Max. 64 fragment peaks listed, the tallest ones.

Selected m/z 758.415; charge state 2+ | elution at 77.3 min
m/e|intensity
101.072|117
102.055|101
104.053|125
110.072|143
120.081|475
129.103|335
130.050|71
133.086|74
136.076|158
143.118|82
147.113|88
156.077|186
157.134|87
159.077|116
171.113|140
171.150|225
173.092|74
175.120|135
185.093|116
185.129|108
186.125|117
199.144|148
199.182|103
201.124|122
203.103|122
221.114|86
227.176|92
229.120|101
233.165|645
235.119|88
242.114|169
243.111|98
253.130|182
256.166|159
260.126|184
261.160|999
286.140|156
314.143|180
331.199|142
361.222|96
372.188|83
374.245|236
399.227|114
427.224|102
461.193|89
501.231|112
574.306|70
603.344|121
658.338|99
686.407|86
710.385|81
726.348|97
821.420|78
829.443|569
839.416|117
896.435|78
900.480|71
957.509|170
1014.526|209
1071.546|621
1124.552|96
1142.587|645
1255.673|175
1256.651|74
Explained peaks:
175.12  y1 +R
361.22  y3 +VS
603.34  y5 +IE
829.44  y7 +PE
900.48  y8 +A
957.51  y9 +G
1014.53  y10 +G
1071.55  y11 +G
1142.59  y12 +A
1255.67  y13 +I
261.16  b2 +FL
374.25  b3 +I
233.17  a2
157.13  internal-IA-CO
185.13  internal-IA
199.18  internal-LI-CO
201.12  internal-EV-CO
227.18  internal-LI
229.12  internal-EV
243.11  internal-AGGG
102.06  immonium E
120.08  immonium F
Candidates, best first:
  FLIAGGGAPEIEVSR: 99%
Modifications: none | Elemental formula: C68H110N18O21 | Backbone bonds with an ion: 10 of 14 | Measured neutral mass: 1514.815 Da | Order not fixed by the main ion series: F1-L2, P9-E10, I11-E12, V13-S14

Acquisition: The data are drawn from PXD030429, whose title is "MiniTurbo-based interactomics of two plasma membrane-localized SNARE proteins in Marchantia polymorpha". In terms of species, the sample is from Marchantia polymorpha. Proteins were subjected to digestion with trypsin. These are HCD spectra acquired on Q Exactive.